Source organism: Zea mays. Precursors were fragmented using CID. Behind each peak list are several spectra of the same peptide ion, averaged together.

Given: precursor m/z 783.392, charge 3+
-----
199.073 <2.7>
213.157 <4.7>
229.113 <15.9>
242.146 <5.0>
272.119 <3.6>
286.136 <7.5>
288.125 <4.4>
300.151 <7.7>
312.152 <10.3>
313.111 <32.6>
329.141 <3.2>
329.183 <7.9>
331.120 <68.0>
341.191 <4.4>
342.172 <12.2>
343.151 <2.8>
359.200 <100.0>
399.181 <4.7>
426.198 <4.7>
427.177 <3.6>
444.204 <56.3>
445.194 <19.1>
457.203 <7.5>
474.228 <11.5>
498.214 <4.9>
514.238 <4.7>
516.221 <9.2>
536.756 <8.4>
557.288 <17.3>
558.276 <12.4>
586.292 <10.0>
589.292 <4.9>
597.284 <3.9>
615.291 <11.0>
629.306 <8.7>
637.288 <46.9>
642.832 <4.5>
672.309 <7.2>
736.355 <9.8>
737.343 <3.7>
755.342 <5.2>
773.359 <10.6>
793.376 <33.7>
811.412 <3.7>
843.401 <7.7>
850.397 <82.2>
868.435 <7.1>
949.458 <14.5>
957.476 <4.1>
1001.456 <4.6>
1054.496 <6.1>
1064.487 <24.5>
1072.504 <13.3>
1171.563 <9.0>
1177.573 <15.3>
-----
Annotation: 359.200: y3; 474.228: y4; 637.288: y5; 736.355: y6; 793.376: y7; 850.397: y8; 949.458: y9; 1064.487: y10; 1177.573: y11; 589.292: y11++; 331.120: b3; 444.204: b4; 557.288: b5; 672.309: b6; 773.359: b7; 1072.504: b10; 1171.563: b11; 341.191: y3-H2O; 342.172: y3-NH3; 457.203: y4-NH3; 313.111: b3-H2O; 426.198: b4-H2O; 427.177: b4-NH3; 755.342: b7-H2O; 868.435: b8-H2O; 1054.496: b10-H2O; 213.157: int VL; 229.113: int LD; 242.146: int QI; 272.119: int DVG; 286.136: int DAV; 300.151: int LDA; 329.141: int DVGG; 329.183: int SQI; 445.194: int DTLD
Call: DSQILDTLDAVLDVGGVYDPSR
Confidence: 99%
Modifications: none
Bond coverage: 15 of 21